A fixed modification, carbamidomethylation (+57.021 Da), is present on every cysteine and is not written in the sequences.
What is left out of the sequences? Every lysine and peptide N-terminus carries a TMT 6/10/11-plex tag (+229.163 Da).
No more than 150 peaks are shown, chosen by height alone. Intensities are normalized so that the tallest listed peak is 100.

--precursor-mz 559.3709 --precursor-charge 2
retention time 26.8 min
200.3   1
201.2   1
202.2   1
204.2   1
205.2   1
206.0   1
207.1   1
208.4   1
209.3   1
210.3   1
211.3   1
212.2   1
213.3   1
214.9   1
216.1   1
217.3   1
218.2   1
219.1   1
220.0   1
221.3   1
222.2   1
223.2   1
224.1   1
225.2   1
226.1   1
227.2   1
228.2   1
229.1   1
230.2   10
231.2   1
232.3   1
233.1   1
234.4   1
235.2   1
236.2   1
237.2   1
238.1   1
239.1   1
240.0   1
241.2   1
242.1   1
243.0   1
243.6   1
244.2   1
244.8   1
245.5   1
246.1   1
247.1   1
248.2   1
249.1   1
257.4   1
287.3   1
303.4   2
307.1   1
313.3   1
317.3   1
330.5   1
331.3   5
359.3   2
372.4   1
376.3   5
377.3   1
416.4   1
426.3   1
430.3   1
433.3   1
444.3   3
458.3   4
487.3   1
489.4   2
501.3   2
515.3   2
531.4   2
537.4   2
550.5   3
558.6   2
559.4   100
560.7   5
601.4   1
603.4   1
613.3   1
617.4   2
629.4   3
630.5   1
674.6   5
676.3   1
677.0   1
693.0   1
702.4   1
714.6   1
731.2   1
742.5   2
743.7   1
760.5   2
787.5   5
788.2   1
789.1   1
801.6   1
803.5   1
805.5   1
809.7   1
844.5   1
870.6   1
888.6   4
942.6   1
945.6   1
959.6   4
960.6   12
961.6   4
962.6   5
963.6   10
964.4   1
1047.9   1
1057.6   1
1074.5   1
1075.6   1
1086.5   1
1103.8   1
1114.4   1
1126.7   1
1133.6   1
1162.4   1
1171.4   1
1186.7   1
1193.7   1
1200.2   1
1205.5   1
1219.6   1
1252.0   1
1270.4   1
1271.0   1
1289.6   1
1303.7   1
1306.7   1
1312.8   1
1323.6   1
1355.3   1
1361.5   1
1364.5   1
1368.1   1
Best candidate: TLGGALK, firm, 98%
Modified residues: only the fixed ones
Theoretical neutral mass: 1116.7272 Da
Mass error: +0.0 ppm
Matched intensity: 19%
Backbone bonds with an ion: 5 of 6
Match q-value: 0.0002
Species: Mus musculus
Precursor neutral mass: 1116.727 Da
Stretches of unproven order: G4-A5
Labelled peaks:
674.6 y(5)
331.3 b(1)
376.3 y(1)
787.5 y(6)
550.5 precursor-H2O++
629.4 b(5)
444.3 b(2)
742.5 b(6)
489.4 y(2)
359.3 y(1)-NH3
617.4 y(4)
303.4 a(1)
501.3 b(3)
416.4 a(2)
377.3 y(1) isotope
601.4 a(5)
714.6 a(6)
630.5 b(5) isotope
426.3 b(2)-H2O
743.7 b(6) isotope

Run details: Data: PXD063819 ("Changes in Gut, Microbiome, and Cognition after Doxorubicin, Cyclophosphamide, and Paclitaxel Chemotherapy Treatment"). Sample: Mus musculus. Proteolytic enzyme: trypsin. Source instrument: Orbitrap Eclipse. Expect fragment mass errors of up to 0.5 m/z.